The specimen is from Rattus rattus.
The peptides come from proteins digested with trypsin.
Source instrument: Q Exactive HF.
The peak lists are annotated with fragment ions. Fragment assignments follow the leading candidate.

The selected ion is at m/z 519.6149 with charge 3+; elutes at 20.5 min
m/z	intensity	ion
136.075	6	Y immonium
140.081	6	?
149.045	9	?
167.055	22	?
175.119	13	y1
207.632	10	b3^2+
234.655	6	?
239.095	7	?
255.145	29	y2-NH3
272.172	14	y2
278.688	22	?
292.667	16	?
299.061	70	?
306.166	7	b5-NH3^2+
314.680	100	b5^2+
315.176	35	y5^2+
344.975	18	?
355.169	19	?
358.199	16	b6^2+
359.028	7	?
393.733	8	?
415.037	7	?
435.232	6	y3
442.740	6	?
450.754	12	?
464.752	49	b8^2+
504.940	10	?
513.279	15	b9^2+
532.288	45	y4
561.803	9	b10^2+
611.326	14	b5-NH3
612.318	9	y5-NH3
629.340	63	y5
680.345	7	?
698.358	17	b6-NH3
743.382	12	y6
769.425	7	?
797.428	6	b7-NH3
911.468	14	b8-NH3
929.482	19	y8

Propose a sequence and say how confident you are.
{"TRRVDSVNPPYPR": 0.99}

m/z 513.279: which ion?
Peak m/z 513.279 -> b9^2+: the first 9 residues (TRRVDSVNP), charge 2+.

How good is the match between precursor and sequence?
The theoretical m/z is 519.6146, which gives an error of +0.6 ppm.